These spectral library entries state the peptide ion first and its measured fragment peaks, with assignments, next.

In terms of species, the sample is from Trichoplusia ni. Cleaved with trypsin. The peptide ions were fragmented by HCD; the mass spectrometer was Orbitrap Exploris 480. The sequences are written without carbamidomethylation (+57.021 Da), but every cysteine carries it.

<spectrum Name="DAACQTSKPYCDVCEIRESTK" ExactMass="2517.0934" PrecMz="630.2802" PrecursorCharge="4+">
<Mz>120.081 129.102 130.086 131.082 133.043 136.076 147.113 155.082 159.076 161.074 163.070 178.065 187.071 193.097 216.134 226.154 232.075 232.111 234.106 244.165 249.124 258.109 260.106 289.097 294.145 304.130 337.188 355.197 361.187 499.288 499.788 500.289 511.751 531.291 561.284 566.255 608.959 613.279 620.338 658.306 689.319 694.992 695.322 698.814 701.338 723.784 741.320 745.429 754.338 773.320 773.820 778.021 791.352 822.854 828.872 862.464 936.431 937.433 986.958 997.566 998.569 999.574 1022.491 1042.483</Mz>
<I>9 100 14 12 28 14 30 13 87 39 12 11 73 27 13 19 18 58 24 68 11 11 20 13 38 9 14 18 16 10 29 38 11 20 17 9 10 9 9 12 12 14 35 14 10 19 11 12 21 16 24 12 9 16 80 9 33 49 18 36 58 98 25 9</I>
<label>"" "y1-H2O" "y1-NH3" "" "immonium C(cam)" "immonium Y" "y1" "" "a2" "" "" "" "b2" "" "" "" "" "" "" "" "" "b3" "" "" "" "" "" "" "" "" "" "" "y8++" "" "y9++" "" "" "" "y5" "y16+++" "" "" "" "y11++" "" "" "" "" "y18+++" "" "" "y19+++" "" "" "y13++" "y7" "y15++" "" "y16++" "" "" "" "y8" "y17-NH3++"</label>
</spectrum>
Confidence in the match: confident

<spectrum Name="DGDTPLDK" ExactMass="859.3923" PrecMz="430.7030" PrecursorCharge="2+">
<Mz>127.050 129.102 130.086 138.091 141.102 145.061 147.113 156.077 156.102 159.113 166.061 173.056 174.087 183.113 183.149 184.072 201.123 202.082 207.124 211.108 211.144 217.082 228.134 229.118 235.119 236.642 247.130 258.099 262.139 275.125 288.083 293.136 297.157 303.121 315.167 326.171 335.674 343.126 372.178 375.224 394.173 412.184 427.219 447.214 461.212 469.716 470.216 472.276 490.220 509.236 538.242 538.744 549.242 567.253 573.325 670.341 686.304 688.353 704.314 705.315 745.370 783.350 784.358 841.375</Mz>
<I>11 9 6 4 9 18 11 49 7 8 6 20 4 19 3 4 100 9 4 4 3 4 6 9 15 3 5 5 22 32 10 9 6 3 3 10 3 3 6 8 13 6 4 4 3 3 4 33 3 3 11 13 5 5 17 4 4 7 6 8 5 3 5 7</I>
<label>"" "y1-H2O" "y1-NH3" "" "" "a2" "y1" "" "" "" "" "b2" "" "" "" "" "" "" "" "" "" "" "" "" "" "y4++" "" "" "y2" "" "b3" "" "" "" "" "internal-PLD" "y6-H2O++" "" "" "y3" "" "" "internal-DTPL" "" "" "" "" "y4" "" "" "" "" "" "" "y5" "y6-H2O" "" "y6" "" "" "y7" "" "" ""</label>
</spectrum>
Confidence in the match: confident

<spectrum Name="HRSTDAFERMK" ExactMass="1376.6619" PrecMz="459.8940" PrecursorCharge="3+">
<Mz>120.081 129.102 130.086 133.590 139.667 143.082 143.118 147.113 147.587 191.103 191.118 200.102 215.612 219.614 227.630 241.627 260.197 263.148 277.142 285.192 290.136 294.167 299.140 313.188 317.219 320.662 334.659 355.686 367.512 367.847 385.192 388.254 391.205 394.196 408.193 417.197 417.228 424.257 433.223 434.255 435.202 448.219 453.892 545.288 546.273 550.764 557.260 563.296 575.057 580.248 582.272 597.274 616.284 616.784 620.806 621.311 625.291 653.309 668.312 693.345 710.366 763.390 781.401 896.433</Mz>
<I>59 21 21 4 4 5 13 44 5 9 5 25 4 5 15 5 10 9 5 38 9 5 100 15 21 14 20 17 4 6 7 5 9 6 6 16 5 4 4 10 8 5 16 11 6 16 4 51 4 5 11 58 6 8 5 6 12 7 30 7 45 4 21 6</I>
<label>"immonium F" "y1-H2O" "y1-NH3" "" "" "" "" "y1" "b2++" "b3++" "" "" "" "" "" "b4++" "" "" "b2-NH3" "" "b5-H2O++" "b2" "b5++" "" "" "" "b6++" "y5++" "" "" "" "" "y6++" "" "b7++" "" "y3-NH3" "" "internal-FER" "y3" "" "" "p-H2O+++" "y4-H2O" "y4-NH3" "b9++" "" "y4" "" "b5-NH3" "" "b5" "b10++" "b10++ M+1" "y10++" "y10++ M+1" "" "" "b6" "y5-NH3" "y5" "y6-H2O" "y6" "y7"</label>
</spectrum>
Confidence in the match: confident

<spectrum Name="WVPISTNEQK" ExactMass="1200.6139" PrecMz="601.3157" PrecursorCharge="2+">
<Mz>125.578 127.087 129.102 130.065 130.086 147.113 159.092 165.332 170.061 171.663 183.149 183.159 186.119 186.128 187.086 196.112 198.769 211.144 213.139 228.134 241.133 241.148 255.109 257.160 258.144 258.160 269.128 272.135 275.171 280.166 286.155 297.806 324.130 366.191 386.205 402.177 404.215 417.041 419.203 432.170 433.796 458.741 480.437 486.283 504.291 518.258 552.685 619.305 620.321 642.310 688.327 689.313 706.337 711.945 770.367 819.420 860.459 898.465 899.451 916.473 921.339 955.537 1051.906 1080.260</Mz>
<I>2 4 13 12 4 6 13 2 2 2 47 3 2 15 13 3 3 19 13 6 35 3 6 3 5 88 5 4 7 2 13 2 4 2 3 2 2 2 4 4 2 33 3 9 6 7 2 11 3 11 3 6 75 2 5 19 3 4 10 100 2 2 3 2</I>
<label>"" "" "y1-H2O" "" "y1-NH3" "y1" "immonium W" "" "" "" "internal-PI-CO" "" "" "" "" "" "" "internal-PI" "" "" "" "" "" "y2-H2O" "y2-NH3" "a2" "" "" "y2" "" "b2" "" "" "" "y3-H2O" "" "y3" "" "" "internal-STNE" "" "y8++" "" "" "" "y4" "" "y5" "" "internal-PISTNE" "y6-H2O" "y6-NH3" "y6" "" "" "y7" "" "y8-H2O" "y8-NH3" "y8" "" "" "" ""</label>
</spectrum>
Confidence in the match: confident

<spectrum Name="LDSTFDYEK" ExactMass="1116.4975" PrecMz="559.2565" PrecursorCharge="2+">
<Mz>120.081 129.102 130.086 136.076 141.102 143.082 143.118 147.113 157.134 161.075 161.092 169.097 183.113 189.087 201.123 203.066 229.118 240.134 251.103 258.145 263.102 265.118 276.155 279.097 286.104 293.114 298.140 304.114 318.145 364.151 372.224 381.177 415.160 426.165 427.190 433.172 439.218 451.181 465.451 516.812 530.187 534.679 536.237 538.172 548.197 554.245 555.204 566.211 567.205 572.810 596.234 614.244 656.047 656.257 667.715 701.314 802.362 836.341 840.304 871.384 889.393 968.398 986.406 1004.419</Mz>
<I>19 30 13 20 6 10 7 35 14 4 10 4 46 8 77 4 62 6 7 19 7 7 21 5 10 6 4 5 4 14 4 3 5 8 4 5 44 18 4 4 4 7 5 4 4 31 4 6 4 4 6 5 5 4 4 54 29 5 6 12 100 6 24 87</I>
<label>"immonium F" "y1-H2O" "y1-NH3" "immonium Y" "" "" "" "y1" "" "" "internal-ST-CO" "" "" "internal-ST" "a2" "internal-DS" "b2" "" "internal-DY-CO" "y2-H2O" "internal-FD" "internal-YE-CO" "y2" "internal-DY" "internal-DST-H2O" "internal-YE" "b3-H2O" "internal-DST" "" "internal-TFD" "" "" "" "internal-FDY" "" "" "y3" "internal-DSTF" "" "" "" "" "y4-H2O" "" "" "y4" "internal-FDYE" "" "" "" "" "" "" "" "" "y5" "y6" "" "" "y7-H2O" "y7" "" "y8-H2O" "y8"</label>
</spectrum>
Confidence in the match: confident

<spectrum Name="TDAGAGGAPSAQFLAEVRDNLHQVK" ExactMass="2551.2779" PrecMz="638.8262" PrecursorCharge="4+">
<Mz>120.081 127.087 129.066 129.102 130.086 143.118 147.113 157.097 159.092 167.082 171.076 173.092 185.093 186.088 189.087 200.103 217.082 238.119 288.119 331.153 345.141 357.213 374.241 384.189 385.183 398.165 511.299 512.210 532.270 555.316 560.305 569.958 583.248 588.811 601.260 616.349 646.011 649.358 651.349 651.685 654.854 656.795 657.292 661.298 662.344 663.006 697.618 711.400 726.881 732.340 776.412 784.931 840.448 848.959 854.442 884.482 884.977 903.972 927.994 968.513 976.524 977.022 993.995 1308.695</Mz>
<I>100 21 34 39 21 16 26 23 36 18 37 20 20 28 50 19 100 18 15 17 16 20 20 23 16 15 19 26 15 17 19 15 38 23 29 20 18 19 51 78 80 20 34 15 25 21 16 52 15 15 31 89 33 40 16 30 41 14 58 22 72 97 15 18</I>
<label>"immonium F" "" "internal-AG" "y1-H2O" "y1-NH3" "" "y1" "internal-PS-CO" "" "internal-PS-H2O" "" "" "internal-PS" "internal-GAG" "a2" "internal-AQ" "b2" "" "b3" "" "b4" "y3-NH3" "y3" "internal-PSAQ" "" "b5-H2O" "y4" "b7-H2O" "" "" "" "" "b8-H2O" "" "b8" "" "" "" "y17+++" "y17+++ M+1" "y11++" "" "" "" "" "" "" "y12++" "" "" "y13-NH3++" "y13++" "y14-NH3++" "y14++" "" "y15++" "y15++ M+1" "" "y16++" "" "y17++" "y17++ M+1" "" "y11"</label>
</spectrum>
Confidence in the match: confident